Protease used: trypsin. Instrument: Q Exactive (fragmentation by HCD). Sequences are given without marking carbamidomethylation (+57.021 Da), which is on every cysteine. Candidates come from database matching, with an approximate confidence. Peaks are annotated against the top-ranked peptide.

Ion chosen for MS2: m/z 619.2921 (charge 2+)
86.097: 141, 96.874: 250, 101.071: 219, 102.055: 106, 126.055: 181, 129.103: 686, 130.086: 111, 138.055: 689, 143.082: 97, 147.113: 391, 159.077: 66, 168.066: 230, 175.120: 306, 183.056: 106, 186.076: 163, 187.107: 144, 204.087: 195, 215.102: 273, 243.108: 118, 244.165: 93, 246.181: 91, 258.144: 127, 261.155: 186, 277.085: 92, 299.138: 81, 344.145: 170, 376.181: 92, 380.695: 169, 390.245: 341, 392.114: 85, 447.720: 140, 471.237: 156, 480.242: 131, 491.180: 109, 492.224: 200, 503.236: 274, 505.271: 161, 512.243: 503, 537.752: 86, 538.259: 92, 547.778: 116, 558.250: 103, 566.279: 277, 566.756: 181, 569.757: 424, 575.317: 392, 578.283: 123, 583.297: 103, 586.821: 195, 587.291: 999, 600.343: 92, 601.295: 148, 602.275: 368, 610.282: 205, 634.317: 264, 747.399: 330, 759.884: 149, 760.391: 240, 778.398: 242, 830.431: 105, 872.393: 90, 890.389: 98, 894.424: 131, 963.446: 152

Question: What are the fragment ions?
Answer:
ion	m/z
y1	147.113
y3	390.245
y4	505.271
y5	634.317
y6	747.399
y7	894.424
y7++	447.720
y8++	512.243
y9++	569.757
b2	215.102
b3	344.145
b4	491.180
y1-H2O	129.103
y1-NH3	130.086
y7-CH4SO	830.431
y8-CH4SO++	480.242
y8-H2O++	503.236
y9-CH4SO++	537.752
a2	187.107
prec-CH4SO++	587.291
prec-H2O++	610.282
int. DEM[Oxidation]	392.114
imm L/I	86.097
imm E	102.055

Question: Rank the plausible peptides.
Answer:
  VDEM[Oxidation]LEDSRK 0.99

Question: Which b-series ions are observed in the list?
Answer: b2, b3 and b4.